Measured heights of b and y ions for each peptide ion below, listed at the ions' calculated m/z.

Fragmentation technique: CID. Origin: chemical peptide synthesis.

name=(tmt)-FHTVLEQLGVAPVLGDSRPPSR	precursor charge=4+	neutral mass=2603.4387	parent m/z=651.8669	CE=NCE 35
M/Z  RA [%]  Ion
308.176  1.0  b3 2+
350.198  3.0  y6 2+
357.710  4.0  b4 2+
414.252  5.0  b5 2+
469.928  1.0  y14 3+
478.774  10.0  b6 2+
514.298  1.0  b2
542.803  33.0  b7 2+
550.309  1.0  y16 3+
590.825  13.0  y11 2+
599.345  37.0  b8 2+
615.345  2.0  b3
626.344  18.0  y12 2+
627.856  13.0  b9 2+
631.018  2.0  y18 3+
664.041  2.0  y19 3+
675.878  13.0  y13 2+
677.390  5.0  b10 2+
699.390  3.0  y6
704.389  100.0  y14 2+
712.909  5.0  b11 2+
714.414  7.0  b4
761.435  23.0  b12 2+
824.960  11.0  y16 2+
827.498  3.0  b5
889.481  6.0  y17 2+
946.023  5.0  y18 2+
953.535  1.0  b16 2+
956.540  3.0  b6

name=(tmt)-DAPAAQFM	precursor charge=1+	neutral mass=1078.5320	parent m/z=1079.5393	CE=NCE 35
M/Z  RA [%]  Ion
345.197  18.0  b1
416.234  30.0  b2
513.287  9.0  b3
584.324  31.0  b4
655.361  47.0  b5
664.312  27.0  y6
735.349  22.0  y7
783.420  100.0  b6
930.488  86.0  b7

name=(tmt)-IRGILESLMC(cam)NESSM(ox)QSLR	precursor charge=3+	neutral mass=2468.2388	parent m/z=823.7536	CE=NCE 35
M/Z  RA [%]  Ion
375.235  10.0  y3
456.297  30.0  b6 2+
499.355  30.0  b2
503.294  10.0  y4
556.377  50.0  b3
621.876  60.0  b9 2+
650.329  10.0  y5
701.891  40.0  b10 2+
737.361  40.0  y6
758.912  100.0  b11 2+
779.837  10.0  y13 2+
782.545  30.0  b5
866.950  40.0  b13 2+
910.466  20.0  b14 2+
911.588  20.0  b6
953.436  30.0  y8
998.620  20.0  b7
1048.013  20.0  b16 2+
1067.479  30.0  y9
1091.529  10.0  b17 2+
1111.704  30.0  b8
1148.071  20.0  b18 2+
1227.509  30.0  y10
1242.744  20.0  b9

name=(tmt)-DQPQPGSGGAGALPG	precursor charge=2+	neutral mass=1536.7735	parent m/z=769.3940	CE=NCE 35
M/Z  RA [%]  Ion
286.176  7.4  y3
345.197  5.6  b1
473.256  11.1  b2
485.272  1.9  y6
542.293  1.9  y7
599.315  3.7  y8
686.347  3.7  y9
698.367  100.0  b4
795.420  1.9  b5
840.421  22.2  y11
852.441  3.7  b6
939.473  7.4  b7
996.495  3.7  b8
1065.532  3.7  y13
1124.553  5.6  b10
1252.612  24.1  b12
1365.696  96.3  b13

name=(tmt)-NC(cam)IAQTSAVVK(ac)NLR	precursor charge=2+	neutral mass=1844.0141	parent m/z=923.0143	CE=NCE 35
M/Z  RA [%]  Ion
288.203  3.0  y2
344.213  21.0  b1
402.246  6.0  y3
504.244  59.0  b2
572.352  26.0  y4
579.336  1.0  y10 2+
617.328  53.0  b3
671.420  30.0  y5
688.365  47.0  b4
722.395  2.0  b11 2+
770.488  15.0  y6
779.416  1.0  b12 2+
816.424  63.0  b5
835.958  4.0  b13 2+
841.525  21.0  y7
928.557  23.0  y8
1004.503  16.0  b7
1029.605  55.0  y9
1075.540  25.0  b8
1157.664  49.0  y10
1174.609  48.0  b9
1228.701  100.0  y11
1273.677  28.0  b10
1341.785  25.0  y12
1443.783  10.0  b11
1501.816  23.0  y13
1557.826  7.0  b12
1670.910  14.0  b13

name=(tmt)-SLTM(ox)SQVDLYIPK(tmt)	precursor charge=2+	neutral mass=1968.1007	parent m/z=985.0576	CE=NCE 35
M/Z  RA [%]  Ion
376.276  54.0  y1
473.328  24.0  y2
489.297  6.0  y6 2+
586.413  15.0  y3
602.861  5.0  y8 2+
646.377  1.0  y9 2+
719.894  3.0  y10 2+
749.476  100.0  y4
765.401  1.0  b5
770.418  5.0  y11 2+
826.960  2.0  y12 2+
862.560  1.0  y5
893.460  1.0  b6
977.587  1.0  y6
1076.655  8.0  y7
1107.555  1.0  b8
1204.714  2.0  y8
1220.639  84.0  b9
1383.703  10.0  b10
1438.781  1.0  y10
1496.787  11.0  b11
1593.840  25.0  b12

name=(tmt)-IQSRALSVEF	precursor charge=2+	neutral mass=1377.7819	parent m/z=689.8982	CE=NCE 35
M/Z  RA [%]  Ion
343.254  8.0  b1
393.245  3.0  b5 2+
449.787  6.0  b6 2+
471.313  6.0  b2
493.303  16.0  b7 2+
542.837  14.0  b8 2+
558.345  2.0  b3
607.359  100.0  b9 2+
665.350  2.0  y6
714.446  3.0  b4
785.483  1.0  b5
821.452  2.0  y7
898.567  4.0  b6
908.484  5.0  y8
985.599  4.0  b7
1036.542  14.0  y9
1084.668  6.0  b8
1213.710  2.0  b9

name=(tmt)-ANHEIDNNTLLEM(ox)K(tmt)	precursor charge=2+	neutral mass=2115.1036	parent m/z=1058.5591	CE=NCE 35
M/Z  RA [%]  Ion
376.276  7.3  y1
415.250  9.8  b2
523.311  7.3  y2
552.309  14.6  b3
652.354  7.3  y3
681.352  28.1  b4
765.438  9.8  y4
794.436  19.5  b5
851.438  1.2  y12 2+
878.522  4.9  y5
908.459  7.3  y13 2+
909.463  100.0  b6
979.570  14.6  y6
1023.506  9.8  b7
1093.612  3.7  y7
1137.549  8.5  b8
1207.655  47.6  y8
1238.596  3.7  b9
1322.682  14.6  y9
1351.680  9.8  b10
1435.766  14.6  y10
1464.764  15.9  b11
1564.809  7.3  y11
1593.807  18.3  b12
1701.868  4.9  y12
1740.842  2.4  b13
1815.911  2.4  y13

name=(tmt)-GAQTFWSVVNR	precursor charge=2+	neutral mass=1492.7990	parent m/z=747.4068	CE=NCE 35
M/Z  RA [%]  Ion
287.192  22.2  b1
289.162  4.4  y2
358.229  37.8  b2
380.709  2.2  y6 2+
388.230  24.4  y3
486.287  62.2  b3
487.299  24.4  y4
504.767  2.2  y8 2+
574.331  46.7  y5
587.335  37.8  b4
604.315  6.7  y10 2+
734.403  95.6  b5
760.410  60.0  y6
907.478  57.8  y7
920.483  64.5  b6
1007.515  84.4  b7
1008.526  100.0  y8
1106.583  51.1  b8
1136.585  31.1  y9
1205.652  60.0  b9
1207.622  33.3  y10
1319.695  55.6  b10

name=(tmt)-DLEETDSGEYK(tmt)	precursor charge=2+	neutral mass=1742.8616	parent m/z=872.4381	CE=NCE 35
M/Z  RA [%]  Ion
345.197  19.0  b1
376.276  11.0  y1
458.281  9.0  b2
539.339  31.0  y2
587.324  24.0  b3
668.382  3.0  y3
700.343  1.0  y10 2+
716.366  22.0  b4
725.403  7.0  y4
812.435  100.0  y5
817.414  10.0  b5
927.462  12.0  y6
932.441  74.0  b6
1019.473  7.0  b7
1028.510  21.0  y7
1076.495  3.0  b8
1157.552  17.0  y8
1205.537  24.0  b9
1286.595  9.0  y9
1368.600  12.0  b10
1399.679  15.0  y10